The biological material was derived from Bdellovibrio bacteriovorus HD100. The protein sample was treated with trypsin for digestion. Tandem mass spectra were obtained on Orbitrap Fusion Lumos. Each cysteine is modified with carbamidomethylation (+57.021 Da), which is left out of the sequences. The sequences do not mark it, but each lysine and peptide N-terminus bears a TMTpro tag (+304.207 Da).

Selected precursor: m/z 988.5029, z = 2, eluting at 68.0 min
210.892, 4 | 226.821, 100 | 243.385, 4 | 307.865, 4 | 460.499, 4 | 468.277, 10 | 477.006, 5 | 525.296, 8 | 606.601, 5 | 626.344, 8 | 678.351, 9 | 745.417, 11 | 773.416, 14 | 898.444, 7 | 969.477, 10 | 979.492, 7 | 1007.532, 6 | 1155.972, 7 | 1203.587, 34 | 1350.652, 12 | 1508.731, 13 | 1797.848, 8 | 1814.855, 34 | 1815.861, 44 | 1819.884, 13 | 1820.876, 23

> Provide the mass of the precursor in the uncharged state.
It comes to 1974.991 Da, via (m/z − 1.00728) × 2.

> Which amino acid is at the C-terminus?
R, arginine.

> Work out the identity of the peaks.
678.351 = y6, 898.444 = y8 +GY, 969.477 = y9 +A, 1203.587 = y11 +PH, 1350.652 = y12 +F, 1508.731 = y14 +GT, 468.277 = b1 +Y, 525.296 = b2 +G, 626.344 = b3 +T, 773.416 = b4 +F, 1007.532 = b6 +PH, 745.417 = a4, 979.492 = p-18^2

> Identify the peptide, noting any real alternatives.
#1 YGTFPHAGYGLGFER (confidence 99%)

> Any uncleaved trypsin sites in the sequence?
None.

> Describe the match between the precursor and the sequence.
Theoretical m/z = 988.5029, thus error = 0.0 ppm.

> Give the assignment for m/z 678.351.
The m/z 678.351 peak is y6, meaning the last 6 residues (GLGFER), charge 1+.

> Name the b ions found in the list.
b1, b2, b3, b4 and b6.